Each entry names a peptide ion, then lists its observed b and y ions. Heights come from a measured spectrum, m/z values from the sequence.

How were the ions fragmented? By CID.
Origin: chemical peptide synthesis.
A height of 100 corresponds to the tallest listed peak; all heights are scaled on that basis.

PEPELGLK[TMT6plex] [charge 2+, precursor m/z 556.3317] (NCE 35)
227.1026	8	b2
376.2757	11	y1
443.2840	100	y6++
453.1980	2	b4
489.3598	7	y2
507.8053	2	y7++
546.3813	14	y3
566.2820	5	b5
623.3035	2	b6
659.4653	7	y4
736.3876	5	b7
885.5607	18	y6

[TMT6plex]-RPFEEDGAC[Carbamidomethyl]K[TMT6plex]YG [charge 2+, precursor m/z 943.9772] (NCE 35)
386.2713	8	b1
500.2420	10	y7++
502.2560	1	b6++
566.2852	1	b8++
596.3605	3	y3
629.2846	1	y9++
630.3925	3	b3
646.3005	2	b9++
702.8188	1	y10++
756.3912	5	y4
759.4351	8	b4
824.9295	20	b10++
827.4283	6	y5
884.4498	100	y6
888.4777	10	b5
906.4612	21	b11++
999.4767	10	y7
1003.5046	89	b6
1060.5261	2	b7
1128.5193	8	y8
1131.5632	2	b8
1257.5619	2	y9
1501.6831	19	y11

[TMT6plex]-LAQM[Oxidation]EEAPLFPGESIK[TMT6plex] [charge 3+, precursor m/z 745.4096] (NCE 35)
288.6996	1	y3++
343.2543	7	b1
353.2209	4	y4++
376.2757	56	y1
414.2914	10	b2
430.2580	64	y6++
489.3598	19	y2
503.7922	26	y7++
542.3500	44	b3
560.3342	3	y8++
576.3918	25	y3
608.8606	43	y9++
644.3792	15	y10++
689.3854	42	b4
705.4344	14	y4
708.9005	11	y11++
762.4559	10	y5
773.4218	3	y12++
818.4280	4	b5
846.9395	3	y13++
859.5087	100	y6
910.9688	3	y14++
946.4873	6	y15++
947.4705	11	b6
1006.5771	11	y7
1018.5077	51	b7
1115.5604	7	b8
1216.7139	7	y9
1228.6445	12	b9
1287.7510	1	y10
1375.7129	31	b10

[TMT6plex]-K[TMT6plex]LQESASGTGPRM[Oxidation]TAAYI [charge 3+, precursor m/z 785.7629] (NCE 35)
414.7890	1	b3++
479.3103	2	b4++
522.8263	2	b5++
558.3448	2	b6++
601.8609	2	b7++
630.3716	1	b8++
680.8954	2	b9++
709.4062	2	b10++
764.3590	100	y15++
995.4979	3	y9
1031.0618	11	b16++
1112.5935	3	b17++

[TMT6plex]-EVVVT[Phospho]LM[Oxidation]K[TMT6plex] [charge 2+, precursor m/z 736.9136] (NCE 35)
359.2128	5	b1
376.2757	5	y1
458.2812	5	b2
523.3112	4	y2
557.3496	6	b3
557.8109	1	y7++
636.3952	11	y3
656.4180	100	b4
817.4092	2	y4
916.4776	1	y5
1015.5460	2	y6
1097.5515	1	b7

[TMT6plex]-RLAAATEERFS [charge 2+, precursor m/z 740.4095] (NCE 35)
253.1183	3	y2
334.1559	1	y5++
386.2713	17	b1
407.2608	3	b6++
409.2194	28	y3
420.1983	1	y7++
471.7821	8	b7++
491.2354	1	y9++
499.3554	5	b2
536.3034	15	b8++
538.2620	93	y4
547.7775	4	y10++
570.3925	8	b3
614.3540	100	b9++
641.4296	19	b4
667.3046	12	y5
687.8882	77	b10++
712.4667	56	b5
768.3522	4	y6
813.5144	7	b6
839.3893	4	y7
910.4265	7	y8
942.5570	88	b7
981.4636	13	y9
1071.5996	29	b8
1094.5476	36	y10

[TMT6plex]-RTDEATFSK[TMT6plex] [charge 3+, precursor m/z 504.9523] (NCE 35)
188.6415	2	y1++
193.6393	4	b1++
244.1631	5	b2++
301.6766	100	b3++
305.6917	2	y3++
366.1979	29	b4++
376.2757	37	y1
386.2713	4	b1
401.7165	11	b5++
452.2403	24	b6++
456.2554	14	y6++
463.3078	59	y2
487.3190	50	b2
513.7689	7	y7++
525.7745	15	b7++
564.2927	1	y8++
569.2905	7	b8++
602.3459	6	b3
610.3762	28	y3
711.4238	13	y4
731.3885	4	b4
782.4610	11	y5
802.4257	3	b5
903.4733	3	b6
911.5035	22	y6
1050.5417	1	b7

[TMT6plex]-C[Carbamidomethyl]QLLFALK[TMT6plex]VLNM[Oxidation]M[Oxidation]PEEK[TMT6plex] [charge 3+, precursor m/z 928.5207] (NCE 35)
716.9412	60	b8++
731.4137	60	y4
744.4276	20	b4
766.4753	80	b9++
823.0174	100	b10++
878.4491	20	y5
880.0389	100	b11++
911.5146	20	y11++
953.5566	40	b12++
1027.0742	20	b13++
1075.6172	20	b7